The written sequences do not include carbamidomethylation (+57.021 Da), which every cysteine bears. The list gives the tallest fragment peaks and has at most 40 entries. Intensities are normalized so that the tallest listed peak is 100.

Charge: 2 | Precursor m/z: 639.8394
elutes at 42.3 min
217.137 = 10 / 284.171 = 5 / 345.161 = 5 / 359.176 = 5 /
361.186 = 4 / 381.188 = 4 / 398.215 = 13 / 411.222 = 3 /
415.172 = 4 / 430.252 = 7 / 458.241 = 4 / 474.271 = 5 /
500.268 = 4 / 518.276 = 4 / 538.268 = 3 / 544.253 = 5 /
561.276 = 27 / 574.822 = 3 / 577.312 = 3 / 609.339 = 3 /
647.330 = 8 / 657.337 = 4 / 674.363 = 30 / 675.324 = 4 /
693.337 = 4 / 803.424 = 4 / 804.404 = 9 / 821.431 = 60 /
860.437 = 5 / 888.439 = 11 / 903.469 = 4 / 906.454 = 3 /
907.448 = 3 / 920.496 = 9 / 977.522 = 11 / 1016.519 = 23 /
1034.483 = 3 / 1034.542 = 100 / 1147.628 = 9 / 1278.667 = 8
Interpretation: MIGGVFIYNHK
Confidence in the match: 0.99
Backbone bonds with an ion: 9 of 10; Neutral mass: 1277.664 Da; Stretches of unproven order: H10-K11
Matched peaks: 1034.542 is y9; 821.431 is y6; 674.363 is y5; 561.276 is y4; 398.215 is y3; 977.522 is y8; 217.137 is a2; 920.496 is y7; 804.404 is y6-NH3; 1147.628 is y10; 1278.667 is p; 430.252 is a5; 544.253 is y4-NH3; 359.176 is b4; 284.171 is y2; 415.172 is YNH internal; 903.469 is y7-NH3; 657.337 is y5-NH3; 381.188 is y3-NH3; 458.241 is b5; 361.186 is GGVF internal; 411.222 is y6++; 538.268 is FIYN internal

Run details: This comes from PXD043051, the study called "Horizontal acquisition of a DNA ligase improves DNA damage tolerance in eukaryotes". The sample originates from Adineta vaga. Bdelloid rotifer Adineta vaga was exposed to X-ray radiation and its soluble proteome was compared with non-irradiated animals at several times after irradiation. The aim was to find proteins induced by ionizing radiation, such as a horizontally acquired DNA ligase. Recorded for this sample: material: whole animal soluble protein extract. The protein sample was treated with trypsin for digestion. The measurements were made on timsTOF Pro.